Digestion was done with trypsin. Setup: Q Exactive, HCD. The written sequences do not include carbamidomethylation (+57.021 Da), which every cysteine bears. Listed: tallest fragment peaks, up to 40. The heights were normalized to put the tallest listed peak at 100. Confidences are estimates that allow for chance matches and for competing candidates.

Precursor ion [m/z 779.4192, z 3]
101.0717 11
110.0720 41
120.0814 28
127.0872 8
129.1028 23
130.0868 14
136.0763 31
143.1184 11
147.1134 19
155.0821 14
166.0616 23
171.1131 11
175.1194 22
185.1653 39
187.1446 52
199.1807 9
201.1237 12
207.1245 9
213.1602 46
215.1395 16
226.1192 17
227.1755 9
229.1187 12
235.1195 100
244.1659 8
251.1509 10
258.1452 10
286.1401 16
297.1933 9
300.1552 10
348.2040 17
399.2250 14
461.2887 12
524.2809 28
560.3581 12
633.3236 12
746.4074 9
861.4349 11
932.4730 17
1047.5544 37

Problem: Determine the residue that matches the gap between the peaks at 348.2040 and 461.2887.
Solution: The spacing of 113.0847 matches leucine or isoleucine (L/I), whose residue mass is 113.0841.

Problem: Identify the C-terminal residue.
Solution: Lysine, symbol K.

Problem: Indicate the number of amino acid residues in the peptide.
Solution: The peptide has 19 residues.

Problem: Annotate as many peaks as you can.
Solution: 147.1134 is y1; 633.3236 is y5; 746.4074 is y6; 861.4349 is y7; 932.4730 is y8; 235.1195 is b2; 348.2040 is b3; 461.2887 is b4; 560.3581 is b5; 129.1028 is y1-H2O; 130.0868 is y1-NH3; 258.1452 is y2-NH3; 207.1245 is a2; 300.1552 is DLA internal; 101.0717 is imm Q; 110.0720 is imm H

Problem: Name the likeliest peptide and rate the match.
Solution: PHLLVLNK[+114.0429]M[+15.9949]DLADLTEQQK
Confidence: 0.99
Not ruled out: nothing close

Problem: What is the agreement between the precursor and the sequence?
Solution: Calc. m/z 779.4141, error +6.5 ppm.

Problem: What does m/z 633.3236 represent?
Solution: The signal at m/z 633.3236 is annotated y5: the last 5 residues (TEQQK), charge 1+.

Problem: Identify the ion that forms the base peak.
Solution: m/z 235.1195, ion b2, the first 2 residues (PH), charge 1+.

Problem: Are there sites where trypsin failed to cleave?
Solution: No.